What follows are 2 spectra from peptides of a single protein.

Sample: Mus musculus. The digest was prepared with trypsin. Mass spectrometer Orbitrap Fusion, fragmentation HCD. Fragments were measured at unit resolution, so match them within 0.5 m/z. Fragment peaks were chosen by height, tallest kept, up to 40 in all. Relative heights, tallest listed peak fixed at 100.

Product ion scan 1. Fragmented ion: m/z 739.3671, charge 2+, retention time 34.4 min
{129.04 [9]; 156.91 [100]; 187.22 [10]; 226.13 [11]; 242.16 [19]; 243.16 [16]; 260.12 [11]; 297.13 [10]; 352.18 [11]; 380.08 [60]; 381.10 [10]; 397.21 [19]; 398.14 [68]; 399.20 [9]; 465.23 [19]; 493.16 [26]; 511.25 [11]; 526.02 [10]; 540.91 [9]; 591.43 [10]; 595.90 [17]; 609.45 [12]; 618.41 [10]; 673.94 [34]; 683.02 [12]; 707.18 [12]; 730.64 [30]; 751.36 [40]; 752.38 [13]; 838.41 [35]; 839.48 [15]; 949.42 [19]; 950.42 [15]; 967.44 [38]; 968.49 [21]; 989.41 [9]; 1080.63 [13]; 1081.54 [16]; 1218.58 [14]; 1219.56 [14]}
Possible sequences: {"(pyro)-QAGGTIESPKEHQL": "99%"}
Identified fragments:
260.12  y2
397.21  y3
751.36  y6
838.41  y7
967.44  y8
1080.63  y9
540.91  y9++
591.43  y10++
297.13  b4
398.14  b5
511.25  b6
1081.54  b11
1218.58  b12
673.94  b13++
242.16  y2-H2O
949.42  y8-H2O
380.08  b5-H2O
493.16  b6-H2O
730.64  parent-H2O++
399.20  b5 iso1
752.38  y6 iso1
839.48  y7 iso1
968.49  y8 iso1
1219.56  b12 iso1

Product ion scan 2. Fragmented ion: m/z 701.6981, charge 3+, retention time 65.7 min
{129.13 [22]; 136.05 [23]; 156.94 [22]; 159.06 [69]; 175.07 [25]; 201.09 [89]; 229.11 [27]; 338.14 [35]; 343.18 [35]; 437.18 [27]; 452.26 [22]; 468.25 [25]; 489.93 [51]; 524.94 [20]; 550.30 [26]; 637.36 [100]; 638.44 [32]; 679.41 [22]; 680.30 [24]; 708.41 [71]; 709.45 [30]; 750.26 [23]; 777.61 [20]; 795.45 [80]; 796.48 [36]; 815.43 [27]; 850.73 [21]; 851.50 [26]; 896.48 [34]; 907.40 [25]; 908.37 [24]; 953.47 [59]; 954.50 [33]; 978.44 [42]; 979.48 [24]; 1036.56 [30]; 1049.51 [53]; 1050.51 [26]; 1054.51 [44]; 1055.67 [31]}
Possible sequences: {"DLNISHINAATGTSASLVYR": "99%"}
Identified fragments:
175.07  y1
338.14  y2
437.18  y3
550.30  y4
637.36  y5
708.41  y6
795.45  y7
896.48  y8
953.47  y9
1054.51  y10
229.11  b2
343.18  b3
680.30  b6
907.40  b8
978.44  b9
489.93  b9++
1049.51  b10
777.61  b16++
1036.56  y10-H2O
815.43  y16-H2O++
201.09  a2
136.05  imm. Y
638.44  y5 iso1
709.45  y6 iso1
796.48  y7 iso1
954.50  y9 iso1
979.48  b9 iso1
1050.51  b10 iso1
1055.67  y10 iso1

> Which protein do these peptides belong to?
Protocadherin 9 (Pcdh9, F8VPK8).

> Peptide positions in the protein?
DLNISHINAATGTSASLVYR (46-65), QAGGTIESPKEHQL (1224-1237).

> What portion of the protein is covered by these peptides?
Covered residues: 34/1237 (3%).